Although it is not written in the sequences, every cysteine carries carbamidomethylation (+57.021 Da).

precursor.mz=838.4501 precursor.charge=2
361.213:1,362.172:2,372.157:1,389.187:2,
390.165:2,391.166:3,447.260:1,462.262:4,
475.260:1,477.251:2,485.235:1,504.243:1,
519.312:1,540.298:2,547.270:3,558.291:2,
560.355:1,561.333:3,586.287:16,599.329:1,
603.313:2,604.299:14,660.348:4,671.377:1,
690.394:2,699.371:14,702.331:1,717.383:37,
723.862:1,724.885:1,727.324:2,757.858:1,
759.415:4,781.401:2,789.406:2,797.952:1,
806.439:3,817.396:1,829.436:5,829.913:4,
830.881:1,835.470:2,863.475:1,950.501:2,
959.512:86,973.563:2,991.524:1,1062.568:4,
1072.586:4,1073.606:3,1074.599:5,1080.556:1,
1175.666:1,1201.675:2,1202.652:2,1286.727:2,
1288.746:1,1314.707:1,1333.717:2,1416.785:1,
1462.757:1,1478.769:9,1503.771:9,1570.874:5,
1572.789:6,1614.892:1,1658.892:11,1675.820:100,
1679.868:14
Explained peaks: 361.21 is y3, 362.17 is a3, 372.16 is b3-H2O, 390.17 is b3, 462.26 is y4, 475.26 is int(LM[Oxidation]K[hydroxyisobutyryl]), 540.30 is b4-CH4SO, 558.29 is b9²⁺, 561.33 is y5, 586.29 is b4-H2O, 604.30 is b4, 699.37 is b5-H2O, 717.38 is b5, 829.44 is prec-H2O²⁺, 959.51 is y9, 1072.59 is y10, 1286.73 is y11
Leading candidate: ELM[Oxidation]K[hydroxyisobutyryl]LPSDVVTSVR (toss-up)
Measured neutral mass: 1674.886 Da

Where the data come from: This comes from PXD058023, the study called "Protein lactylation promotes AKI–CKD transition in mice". Sample source (organism): Mus musculus. Experimental condition: material: kidney. Protein digestion was performed with trypsin. Instrument used: timsTOF Pro. These are deconvoluted peaks, so an ion of higher charge, the precursor included, can appear at its 1+ m/z.